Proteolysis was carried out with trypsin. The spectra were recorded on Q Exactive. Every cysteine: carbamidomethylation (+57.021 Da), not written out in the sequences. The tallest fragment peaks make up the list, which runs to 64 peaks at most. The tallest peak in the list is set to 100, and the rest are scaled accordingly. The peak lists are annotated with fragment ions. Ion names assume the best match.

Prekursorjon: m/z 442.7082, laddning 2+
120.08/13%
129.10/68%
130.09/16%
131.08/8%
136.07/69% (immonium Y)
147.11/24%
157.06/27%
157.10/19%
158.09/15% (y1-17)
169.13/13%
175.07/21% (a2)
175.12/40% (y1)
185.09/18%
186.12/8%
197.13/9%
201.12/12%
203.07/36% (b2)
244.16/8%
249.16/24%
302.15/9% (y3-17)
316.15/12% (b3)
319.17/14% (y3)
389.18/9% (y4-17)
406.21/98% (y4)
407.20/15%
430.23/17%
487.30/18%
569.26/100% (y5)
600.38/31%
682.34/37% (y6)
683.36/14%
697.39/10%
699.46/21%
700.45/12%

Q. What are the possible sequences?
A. SDLYSSGR (near certain)

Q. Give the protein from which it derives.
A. RNA-binding motif protein, X chromosome (Rbmx, Q4V898), residues 332 to 339 (shared; other genes: 2).

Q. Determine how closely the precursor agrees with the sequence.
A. Referenced to the computed m/z of 442.7091, the error is -1.9 ppm.

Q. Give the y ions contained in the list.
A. y1, y3, y4, y5 and y6.